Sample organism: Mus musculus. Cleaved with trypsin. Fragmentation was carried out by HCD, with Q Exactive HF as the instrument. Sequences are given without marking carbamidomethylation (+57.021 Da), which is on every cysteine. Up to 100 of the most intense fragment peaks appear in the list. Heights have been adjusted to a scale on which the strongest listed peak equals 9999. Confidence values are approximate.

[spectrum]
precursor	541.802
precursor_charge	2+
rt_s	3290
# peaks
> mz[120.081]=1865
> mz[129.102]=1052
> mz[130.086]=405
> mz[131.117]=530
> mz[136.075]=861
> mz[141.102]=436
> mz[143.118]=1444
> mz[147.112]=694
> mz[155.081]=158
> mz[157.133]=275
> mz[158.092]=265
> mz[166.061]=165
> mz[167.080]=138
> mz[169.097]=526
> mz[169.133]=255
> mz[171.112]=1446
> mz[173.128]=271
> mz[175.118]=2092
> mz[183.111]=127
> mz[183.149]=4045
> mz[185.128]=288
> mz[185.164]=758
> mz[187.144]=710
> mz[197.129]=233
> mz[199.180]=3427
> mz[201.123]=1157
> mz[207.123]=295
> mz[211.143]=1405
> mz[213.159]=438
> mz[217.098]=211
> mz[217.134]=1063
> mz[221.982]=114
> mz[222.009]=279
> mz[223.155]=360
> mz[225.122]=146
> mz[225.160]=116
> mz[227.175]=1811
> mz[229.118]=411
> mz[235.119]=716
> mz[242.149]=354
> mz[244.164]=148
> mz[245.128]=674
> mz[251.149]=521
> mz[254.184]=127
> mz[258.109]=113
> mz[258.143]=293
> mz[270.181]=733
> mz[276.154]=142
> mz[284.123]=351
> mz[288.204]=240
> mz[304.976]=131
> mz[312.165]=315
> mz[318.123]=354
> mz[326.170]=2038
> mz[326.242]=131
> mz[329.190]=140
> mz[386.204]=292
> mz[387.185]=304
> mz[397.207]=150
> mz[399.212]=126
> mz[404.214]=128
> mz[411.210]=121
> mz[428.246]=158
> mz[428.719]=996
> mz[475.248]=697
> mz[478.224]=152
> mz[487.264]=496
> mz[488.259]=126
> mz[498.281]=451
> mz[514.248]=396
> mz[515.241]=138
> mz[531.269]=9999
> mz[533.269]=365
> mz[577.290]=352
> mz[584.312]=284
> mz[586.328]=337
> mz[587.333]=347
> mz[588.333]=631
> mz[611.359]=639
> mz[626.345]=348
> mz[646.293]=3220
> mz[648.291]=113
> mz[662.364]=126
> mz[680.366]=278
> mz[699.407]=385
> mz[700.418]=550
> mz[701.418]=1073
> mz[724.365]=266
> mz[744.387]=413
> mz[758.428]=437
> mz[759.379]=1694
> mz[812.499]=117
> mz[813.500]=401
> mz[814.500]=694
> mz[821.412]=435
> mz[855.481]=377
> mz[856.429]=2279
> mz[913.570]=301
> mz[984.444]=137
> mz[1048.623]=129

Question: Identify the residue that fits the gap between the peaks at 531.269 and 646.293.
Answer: A residue mass of 115.027, that of aspartate (D), matches the observed gap of 115.024.

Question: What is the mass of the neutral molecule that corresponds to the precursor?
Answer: The expression (m/z − 1.00728) × 2 evaluates to 1081.589 Da.

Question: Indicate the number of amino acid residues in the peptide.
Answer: 9 amino acid residues.

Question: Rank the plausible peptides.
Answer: LLPLDPVCR
Confidence in the match: confident

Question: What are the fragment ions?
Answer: 158.092 [y1-NH3], 175.118 [y1], 199.180 [a2], 227.175 [b2], 318.123 [y2-NH3], 326.170 [int(PLD)], 428.719 [y7²⁺], 531.269 [y4], 646.293 [y5], 759.379 [y6], 856.429 [y7]

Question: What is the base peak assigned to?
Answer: You are looking at y4 at m/z 531.269, which corresponds to the last 4 residues (PVCR), charge 1+.

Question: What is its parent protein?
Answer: Selenoprotein F (Selenof, Q9ERR7), residues 60 to 68.